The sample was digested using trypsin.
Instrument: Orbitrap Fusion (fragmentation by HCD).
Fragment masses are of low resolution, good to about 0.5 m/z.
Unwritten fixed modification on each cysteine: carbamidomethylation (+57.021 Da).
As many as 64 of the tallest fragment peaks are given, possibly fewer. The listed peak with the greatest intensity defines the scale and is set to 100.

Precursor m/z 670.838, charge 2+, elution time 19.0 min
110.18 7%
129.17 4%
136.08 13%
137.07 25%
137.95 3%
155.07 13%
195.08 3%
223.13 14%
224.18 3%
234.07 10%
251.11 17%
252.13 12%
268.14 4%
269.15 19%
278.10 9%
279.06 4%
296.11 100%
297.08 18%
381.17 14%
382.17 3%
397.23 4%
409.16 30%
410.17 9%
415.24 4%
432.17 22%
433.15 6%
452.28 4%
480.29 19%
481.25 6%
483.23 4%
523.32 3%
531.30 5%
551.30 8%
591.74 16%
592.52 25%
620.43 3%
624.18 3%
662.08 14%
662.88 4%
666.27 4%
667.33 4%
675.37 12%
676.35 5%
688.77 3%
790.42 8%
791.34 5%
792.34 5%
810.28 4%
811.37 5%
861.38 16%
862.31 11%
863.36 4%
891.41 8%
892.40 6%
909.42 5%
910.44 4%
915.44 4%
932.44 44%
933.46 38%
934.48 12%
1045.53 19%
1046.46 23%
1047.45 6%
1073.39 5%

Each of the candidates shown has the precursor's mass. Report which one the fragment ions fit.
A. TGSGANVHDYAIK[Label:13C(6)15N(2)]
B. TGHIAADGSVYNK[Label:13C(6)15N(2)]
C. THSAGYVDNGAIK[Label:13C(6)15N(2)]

B, which is TGHIAADGSVYNK[Label:13C(6)15N(2)].

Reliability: 0.99
What each peak is: 155.07 [y1], 269.15 [y2], 432.17 [y3], 531.30 [y4], 675.37 [y6], 790.42 [y7], 861.38 [y8], 932.44 [y9], 1045.53 [y10], 591.74 [y11^2], 620.43 [y12^2], 296.11 [b3], 409.16 [b4], 480.29 [b5], 551.30 [b6], 666.27 [b7], 810.28 [b9], 909.42 [b10], 137.07 [y1-18], 251.11 [y2-18], 415.24 [y3-17], 915.44 [y9-17], 278.10 [b3-18], 891.41 [b10-18], 268.14 [a3], 381.17 [a4], 452.28 [a5], 662.08 [p-18^2], 110.18 [imm(H)], 136.08 [imm(Y)], 410.17 [b4 isotope], 433.15 [y3 isotope], 481.25 [b5 isotope], 676.35 [y6 isotope]